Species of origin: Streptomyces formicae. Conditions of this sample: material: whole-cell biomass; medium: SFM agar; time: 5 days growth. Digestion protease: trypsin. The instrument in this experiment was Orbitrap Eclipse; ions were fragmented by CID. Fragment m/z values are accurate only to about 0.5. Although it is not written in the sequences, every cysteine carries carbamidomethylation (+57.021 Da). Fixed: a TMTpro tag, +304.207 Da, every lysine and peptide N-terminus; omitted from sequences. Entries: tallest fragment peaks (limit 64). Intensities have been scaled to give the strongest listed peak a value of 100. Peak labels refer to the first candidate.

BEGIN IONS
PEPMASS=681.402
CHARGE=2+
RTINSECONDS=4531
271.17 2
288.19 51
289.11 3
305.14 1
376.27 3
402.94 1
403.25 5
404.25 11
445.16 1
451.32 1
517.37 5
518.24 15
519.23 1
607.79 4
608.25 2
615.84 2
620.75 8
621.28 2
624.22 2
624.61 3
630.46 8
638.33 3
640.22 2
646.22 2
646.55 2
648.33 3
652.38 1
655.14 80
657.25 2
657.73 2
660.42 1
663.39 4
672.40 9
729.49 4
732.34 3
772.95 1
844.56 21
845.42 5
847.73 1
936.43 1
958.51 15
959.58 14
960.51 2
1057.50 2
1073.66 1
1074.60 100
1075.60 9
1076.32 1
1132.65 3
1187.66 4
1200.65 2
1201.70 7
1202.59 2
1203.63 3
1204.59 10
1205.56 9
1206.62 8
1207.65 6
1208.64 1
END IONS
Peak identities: 288.19 -> y2 | 403.25 -> y3 | 518.24 -> y4 | 732.34 -> y6 | 958.51 -> y8 | 404.25 -> b1 | 517.37 -> b2 | 630.46 -> b3 | 729.49 -> b4 | 844.56 -> b5 | 959.58 -> b6 | 1074.60 -> b7 | 1187.66 -> b8 | 271.17 -> y2-NH3 | 376.27 -> a1 | 672.40 -> precursor-H2O 2+ | 519.23 -> y4 isotope | 960.51 -> b6 isotope | 1075.60 -> b7 isotope
Putative IDs:
1. VLIVDDDIR, 0.99
Elemental formula: C54[13C]7H105N13[15N]2O19
Theoretical neutral mass: 1360.7887 Da
Bond coverage: 8 of 8
Precursor neutral mass: 1360.789 Da